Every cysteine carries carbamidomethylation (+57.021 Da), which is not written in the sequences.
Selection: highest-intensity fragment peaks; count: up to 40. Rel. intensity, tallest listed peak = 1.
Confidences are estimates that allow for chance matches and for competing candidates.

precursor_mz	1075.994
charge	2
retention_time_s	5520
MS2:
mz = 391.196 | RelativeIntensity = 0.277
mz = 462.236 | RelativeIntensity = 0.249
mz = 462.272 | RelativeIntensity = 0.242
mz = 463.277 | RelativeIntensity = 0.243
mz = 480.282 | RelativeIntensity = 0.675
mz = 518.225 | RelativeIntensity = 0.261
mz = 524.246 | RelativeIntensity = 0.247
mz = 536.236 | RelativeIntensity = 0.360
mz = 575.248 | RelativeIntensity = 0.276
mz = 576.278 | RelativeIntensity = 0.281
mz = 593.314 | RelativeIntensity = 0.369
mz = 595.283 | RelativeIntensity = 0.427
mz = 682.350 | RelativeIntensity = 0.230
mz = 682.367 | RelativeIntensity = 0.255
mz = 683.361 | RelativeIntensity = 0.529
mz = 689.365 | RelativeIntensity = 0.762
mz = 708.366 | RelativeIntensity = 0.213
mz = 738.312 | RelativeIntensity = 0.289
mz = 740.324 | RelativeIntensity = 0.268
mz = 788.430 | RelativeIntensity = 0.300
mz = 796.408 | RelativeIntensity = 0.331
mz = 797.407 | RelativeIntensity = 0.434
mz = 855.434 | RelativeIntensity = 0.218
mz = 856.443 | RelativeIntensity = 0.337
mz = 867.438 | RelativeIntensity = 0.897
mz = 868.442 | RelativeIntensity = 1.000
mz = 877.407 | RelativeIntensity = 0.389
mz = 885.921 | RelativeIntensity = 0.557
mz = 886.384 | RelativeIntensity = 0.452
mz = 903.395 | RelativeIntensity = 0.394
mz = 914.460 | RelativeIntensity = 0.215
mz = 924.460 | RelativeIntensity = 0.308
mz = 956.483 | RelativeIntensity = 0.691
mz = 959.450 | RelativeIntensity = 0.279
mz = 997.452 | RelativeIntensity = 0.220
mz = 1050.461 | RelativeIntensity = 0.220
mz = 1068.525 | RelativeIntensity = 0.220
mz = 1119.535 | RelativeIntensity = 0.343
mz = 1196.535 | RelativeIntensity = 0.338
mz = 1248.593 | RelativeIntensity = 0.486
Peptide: SATFEGFYEYTFLADAYR
Confidence: 99%
Formula: C102H135N21O31; Explained intensity: 28%; Bonds covered: 9 of 17; Measured neutral mass: 2149.973 Da; Order taken from the database: S1-E5, G6-F7, D15-R18
Assigned peaks:
  518.225 b5-H2O
  524.246 y4
  536.236 b5
  575.248 b6-H2O
  595.283 y5
  708.366 y6
  740.324 b7
  855.434 y7
  903.395 b8
  956.483 y8
  1119.535 y9
  1248.593 y10

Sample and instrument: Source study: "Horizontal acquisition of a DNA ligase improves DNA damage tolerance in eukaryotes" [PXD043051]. The analysed material came from Adineta vaga. Sample conditions: material: whole animal soluble protein extract. Digested with trypsin. Analysis was carried out on timsTOF Pro.